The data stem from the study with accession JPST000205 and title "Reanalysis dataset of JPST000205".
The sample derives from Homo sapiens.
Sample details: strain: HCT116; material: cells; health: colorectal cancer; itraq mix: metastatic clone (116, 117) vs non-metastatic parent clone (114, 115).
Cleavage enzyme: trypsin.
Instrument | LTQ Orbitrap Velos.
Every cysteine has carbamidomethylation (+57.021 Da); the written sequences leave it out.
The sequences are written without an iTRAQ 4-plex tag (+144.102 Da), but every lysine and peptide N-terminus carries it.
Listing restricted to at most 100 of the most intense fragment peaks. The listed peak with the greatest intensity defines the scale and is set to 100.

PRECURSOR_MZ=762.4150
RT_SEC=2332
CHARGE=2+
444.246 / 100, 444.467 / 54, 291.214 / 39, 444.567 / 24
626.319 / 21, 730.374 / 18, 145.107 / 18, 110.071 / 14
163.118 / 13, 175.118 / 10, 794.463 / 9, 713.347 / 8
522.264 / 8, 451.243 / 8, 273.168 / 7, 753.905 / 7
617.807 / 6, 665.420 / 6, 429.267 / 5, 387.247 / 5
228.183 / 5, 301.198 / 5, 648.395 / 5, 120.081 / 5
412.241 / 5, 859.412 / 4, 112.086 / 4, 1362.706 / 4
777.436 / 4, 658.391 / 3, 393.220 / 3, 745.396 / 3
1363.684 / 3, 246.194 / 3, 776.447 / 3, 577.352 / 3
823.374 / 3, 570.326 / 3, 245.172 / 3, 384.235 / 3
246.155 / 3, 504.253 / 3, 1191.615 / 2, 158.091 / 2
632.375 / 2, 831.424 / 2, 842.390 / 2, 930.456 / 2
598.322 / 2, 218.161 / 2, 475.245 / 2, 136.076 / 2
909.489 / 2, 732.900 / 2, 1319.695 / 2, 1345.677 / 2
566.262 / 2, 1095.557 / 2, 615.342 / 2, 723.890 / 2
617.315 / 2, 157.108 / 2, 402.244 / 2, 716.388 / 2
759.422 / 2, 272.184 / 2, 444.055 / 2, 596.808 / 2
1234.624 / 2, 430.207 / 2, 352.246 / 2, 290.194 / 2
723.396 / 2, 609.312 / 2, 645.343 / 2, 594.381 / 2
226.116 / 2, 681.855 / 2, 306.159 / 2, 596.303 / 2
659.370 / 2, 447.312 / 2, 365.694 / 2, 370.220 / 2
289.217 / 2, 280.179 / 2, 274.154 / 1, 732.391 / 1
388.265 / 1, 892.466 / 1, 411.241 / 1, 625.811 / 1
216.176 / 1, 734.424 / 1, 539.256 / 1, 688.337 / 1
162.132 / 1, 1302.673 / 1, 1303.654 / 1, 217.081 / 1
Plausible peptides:
- QRWDEAFRK [99%]
Mods: only the fixed ones | Elemental formula: C63[13C]6H106N20[15N]2O17 | Calculated mass: 1522.8248 Da | Mass error: -6.2 ppm | Explained intensity: 33% | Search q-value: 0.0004 | Protein: DNA repair nuclease/redox regulator APEX1 (APEX1, P27695) | Taxon: Homo sapiens | Measured neutral mass: 1522.815 Da
Fragment assignments: 112.086 (immonium R-NH3), 120.081 (immonium F), 145.107 (whole tag), 245.172 (a_1), 273.168 (b_1), 291.214 (y_1), 365.694 (b_4^2+), 412.241 (b_2-NH3), 429.267 (b_2), 430.207 (b_5^2+), 447.312 (y_2), 504.253 (internal EAFR), 539.256 (b_7^2+), 577.352 (y_3-NH3), 594.381 (y_3), 598.322 (b_3-NH3), 615.342 (b_3), 617.315 (b_8^2+), 648.395 (y_4-NH3), 665.420 (y_4), 713.347 (b_4-NH3), 730.374 (b_4), 753.905 (precursor-NH3^2+), 776.447 (y_5-H2O), 777.436 (y_5-NH3), 794.463 (y_5), 831.424 (a_5), 842.390 (b_5-NH3), 859.412 (b_5), 892.466 (y_6-NH3), 909.489 (y_6), 930.456 (b_6), 1095.557 (y_7), 1234.624 (y_8-NH3)